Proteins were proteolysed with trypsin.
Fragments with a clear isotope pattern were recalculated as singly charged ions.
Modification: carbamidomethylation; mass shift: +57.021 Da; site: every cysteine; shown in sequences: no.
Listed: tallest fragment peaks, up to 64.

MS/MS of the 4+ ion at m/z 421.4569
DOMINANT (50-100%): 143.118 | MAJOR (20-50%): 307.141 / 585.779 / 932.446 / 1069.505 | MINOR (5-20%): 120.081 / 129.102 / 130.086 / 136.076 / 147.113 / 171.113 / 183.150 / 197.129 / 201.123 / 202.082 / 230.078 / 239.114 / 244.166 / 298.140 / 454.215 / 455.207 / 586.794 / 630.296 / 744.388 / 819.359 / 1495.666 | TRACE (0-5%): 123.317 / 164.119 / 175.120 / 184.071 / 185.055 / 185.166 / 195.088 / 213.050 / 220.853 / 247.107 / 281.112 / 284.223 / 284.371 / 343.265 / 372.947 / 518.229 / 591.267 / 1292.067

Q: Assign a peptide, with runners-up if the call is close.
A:
* GLNDITHLNNHFCK (99%)

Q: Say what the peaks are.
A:
143.118	a2
1069.505	y8
307.141	y2
932.446	y7
585.779	y9 2+
454.215	y3
129.102	y1-H2O
239.114	internal-TH
120.081	imm F
819.359	y6
230.078	internal-ND
147.113	y1
1495.666	y12-NH3
130.086	y1-NH3
171.113	b2
202.082	internal-ND-CO
591.267	y4

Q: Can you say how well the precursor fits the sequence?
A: The theoretical m/z is 421.4571, which gives an error of -0.6 ppm.

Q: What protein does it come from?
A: Zinc finger protein swm isoform X1 (LOC118280470, A0A9R0E302, Spodoptera frugiperda), residues 488 to 501; the same sequence is also encoded elsewhere (other genes: 2).